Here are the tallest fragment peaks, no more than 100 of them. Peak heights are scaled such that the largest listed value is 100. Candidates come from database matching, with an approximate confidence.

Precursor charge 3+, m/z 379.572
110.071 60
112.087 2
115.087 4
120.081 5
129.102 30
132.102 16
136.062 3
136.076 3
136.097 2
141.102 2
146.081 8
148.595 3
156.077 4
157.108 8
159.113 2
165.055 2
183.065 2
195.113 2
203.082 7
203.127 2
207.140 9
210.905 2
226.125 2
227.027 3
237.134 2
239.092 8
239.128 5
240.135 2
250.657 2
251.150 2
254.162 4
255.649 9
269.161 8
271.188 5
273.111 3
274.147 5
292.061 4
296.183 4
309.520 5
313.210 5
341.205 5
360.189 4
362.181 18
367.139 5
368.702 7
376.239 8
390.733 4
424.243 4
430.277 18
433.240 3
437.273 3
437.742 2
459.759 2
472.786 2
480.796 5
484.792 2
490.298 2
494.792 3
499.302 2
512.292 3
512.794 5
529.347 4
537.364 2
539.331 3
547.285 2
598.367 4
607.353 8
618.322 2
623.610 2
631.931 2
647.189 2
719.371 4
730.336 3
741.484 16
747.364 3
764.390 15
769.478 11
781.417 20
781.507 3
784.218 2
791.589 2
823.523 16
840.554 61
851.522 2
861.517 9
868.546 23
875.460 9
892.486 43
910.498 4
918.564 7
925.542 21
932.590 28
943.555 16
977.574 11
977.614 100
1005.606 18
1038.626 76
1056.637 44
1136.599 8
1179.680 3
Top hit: RRLKQSVHL
Chance of being right: 95%
Monoisotopic mass: 1135.6938 Da | Intensity explained: 36% | Bond coverage: 4 of 8 | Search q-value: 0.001 | From protein: Progesterone-induced-blocking factor 1 (PIBF1, Q8WXW3) | Species: Homo sapiens | Order taken from the database: L3-S6
Identified fragments:
a8: 977.614
a7: 840.554
immonium H: 110.071
b7: 868.546
b8: 1005.606
a6: 741.484
y1: 132.102
b6: 769.478
b2 2+: 157.108
b6-H2O 2+: 376.239
y2: 269.161
b2: 313.210
b2-NH3: 296.183
b8-NH3 2+: 494.792
b2-NH3 2+: 148.595
y2-H2O: 251.150
b7-NH3: 851.522
b4-NH3: 537.364
immonium R-NH3: 112.087

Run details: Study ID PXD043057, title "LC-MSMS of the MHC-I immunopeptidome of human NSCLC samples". Species: Homo sapiens. Conditions of this sample: material: lung tumor tissue; clinical group: non-small cell lung carcinoma; extract: MHC class I immunoprecipitation (W6/32), eluted peptides. Data were acquired on peptides that had not been treated with a protease. Spectra from orbitrap.